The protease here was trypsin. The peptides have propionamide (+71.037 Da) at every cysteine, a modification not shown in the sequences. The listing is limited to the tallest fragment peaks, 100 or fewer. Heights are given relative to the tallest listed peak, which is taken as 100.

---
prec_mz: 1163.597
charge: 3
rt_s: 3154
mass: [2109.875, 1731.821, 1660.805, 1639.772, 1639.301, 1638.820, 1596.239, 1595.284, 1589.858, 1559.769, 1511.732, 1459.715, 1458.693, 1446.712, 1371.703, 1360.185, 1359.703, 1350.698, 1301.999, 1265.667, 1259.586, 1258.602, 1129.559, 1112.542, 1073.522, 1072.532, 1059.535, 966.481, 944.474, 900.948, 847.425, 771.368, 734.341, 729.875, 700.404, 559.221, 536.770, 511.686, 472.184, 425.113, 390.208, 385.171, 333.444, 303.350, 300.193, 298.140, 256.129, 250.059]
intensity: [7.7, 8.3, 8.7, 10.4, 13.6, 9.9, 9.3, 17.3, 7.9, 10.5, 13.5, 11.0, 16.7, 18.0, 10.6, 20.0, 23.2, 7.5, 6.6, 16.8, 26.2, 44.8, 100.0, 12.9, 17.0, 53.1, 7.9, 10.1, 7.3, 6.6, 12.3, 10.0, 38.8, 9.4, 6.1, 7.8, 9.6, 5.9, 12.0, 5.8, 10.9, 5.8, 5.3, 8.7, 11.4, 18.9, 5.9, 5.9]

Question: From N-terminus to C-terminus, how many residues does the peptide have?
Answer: 33 residues.

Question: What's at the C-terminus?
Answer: R, arginine.

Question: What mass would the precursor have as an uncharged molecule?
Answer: Evaluating 3 × (m/z − 1.00728) gives 3487.769 Da.

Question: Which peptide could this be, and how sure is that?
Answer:
1) VLSPAECPQLRPPGAAVATTSLEGPQLSQESQR	99%

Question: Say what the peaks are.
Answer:
* 256.129 = internal-SPA
* 298.140 = internal-PAE
* 300.193 = b3
* 385.171 = internal-SPAE
* 390.208 = y3
* 472.184 = internal-PAEC
* 536.770 = y9++
* 729.875 = y13++
* 734.341 = y6
* 771.368 = b7
* 847.425 = y7
* 1059.535 = b21++
* 1072.532 = y9
* 1112.542 = y22++
* 1129.559 = y10
* 1258.602 = y11
* 1265.667 = b11
* 1350.698 = y26-H2O++
* 1359.703 = y26++
* 1371.703 = y12
* 1446.712 = y27++
* 1458.693 = y13
* 1559.769 = y14
* 1595.284 = y30++
* 1638.820 = y31++
* 1660.805 = y15
* 1731.821 = y16

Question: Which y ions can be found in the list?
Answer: y3, y6, y7, y9, y10, y11, y12, y13, y14, y15, y16, y22, y26, y27, y30 and y31.